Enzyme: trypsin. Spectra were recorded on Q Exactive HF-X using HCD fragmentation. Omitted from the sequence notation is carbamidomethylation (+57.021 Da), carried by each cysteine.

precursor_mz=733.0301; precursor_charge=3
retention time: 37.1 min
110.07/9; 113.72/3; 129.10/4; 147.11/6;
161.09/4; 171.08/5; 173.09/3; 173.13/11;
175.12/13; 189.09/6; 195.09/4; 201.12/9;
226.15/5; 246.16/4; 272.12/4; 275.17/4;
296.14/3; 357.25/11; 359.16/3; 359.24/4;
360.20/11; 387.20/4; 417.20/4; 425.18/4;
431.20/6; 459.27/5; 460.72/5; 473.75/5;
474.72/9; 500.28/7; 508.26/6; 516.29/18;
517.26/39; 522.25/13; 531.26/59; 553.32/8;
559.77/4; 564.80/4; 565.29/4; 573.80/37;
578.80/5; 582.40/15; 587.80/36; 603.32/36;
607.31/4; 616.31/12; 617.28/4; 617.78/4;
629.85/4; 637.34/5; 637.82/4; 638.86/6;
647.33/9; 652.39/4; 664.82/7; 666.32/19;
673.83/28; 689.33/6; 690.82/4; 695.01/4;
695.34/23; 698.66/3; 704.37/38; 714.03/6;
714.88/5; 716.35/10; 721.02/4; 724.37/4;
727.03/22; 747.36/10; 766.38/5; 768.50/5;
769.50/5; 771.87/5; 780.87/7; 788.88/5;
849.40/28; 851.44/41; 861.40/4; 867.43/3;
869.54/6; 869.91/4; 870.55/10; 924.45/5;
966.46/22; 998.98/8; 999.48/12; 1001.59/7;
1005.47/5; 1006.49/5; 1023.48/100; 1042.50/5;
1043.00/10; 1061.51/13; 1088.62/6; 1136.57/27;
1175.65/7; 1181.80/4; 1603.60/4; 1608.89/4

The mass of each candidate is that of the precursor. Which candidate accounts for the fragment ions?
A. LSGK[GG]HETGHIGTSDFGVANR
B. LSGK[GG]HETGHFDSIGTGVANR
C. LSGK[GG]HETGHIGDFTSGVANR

Option: C; peptide: LSGK[GG]HETGHIGDFTSGVANR. Count the b and y ions that match: 23 for A, 19 for B and 28 for C.

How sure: very high
Peak identities: 1023.48 y10, 531.26 b9^2+, 851.44 y8, 704.37 y7, 587.80 b10^2+, 603.32 y6, 849.40 y16^2+, 673.83 b12^2+, 1136.57 y11, 695.34 y19^3+, 727.03 parent-H2O^3+, 966.46 y9, 666.32 y18^3+, 516.29 y5, 175.12 y1, 1061.51 b9, 522.25 b9-H2O^2+, 616.31 b11^2+, 999.48 y18^2+ iso1, 173.13 a2, 360.20 y3, 1043.00 y19^2+ iso1, 747.36 b13^2+, 716.35 y14^2+, 110.07 imm(H), 201.12 b2, 998.98 y18^2+, 664.82 b12-H2O^2+, 500.28 b4, 780.87 y15^2+, 189.09 TS internal, 771.87 y15-H2O^2+, 1005.47 y10-H2O, 578.80 b10-H2O^2+, 766.38 b6, 1042.50 y19^2+, 171.08 TS-H2O internal, 637.34 b5, 788.88 b14-H2O^2+, 924.45 b8, 459.27 y4, 861.40 b16-NH3^2+, 425.18 HETG internal, 387.20 SGK[GG] internal, 869.91 b16^2+, 607.31 b11-H2O^2+, 161.09 TS-CO internal, 195.09 GH internal, 867.43 b7, 296.14 TGH internal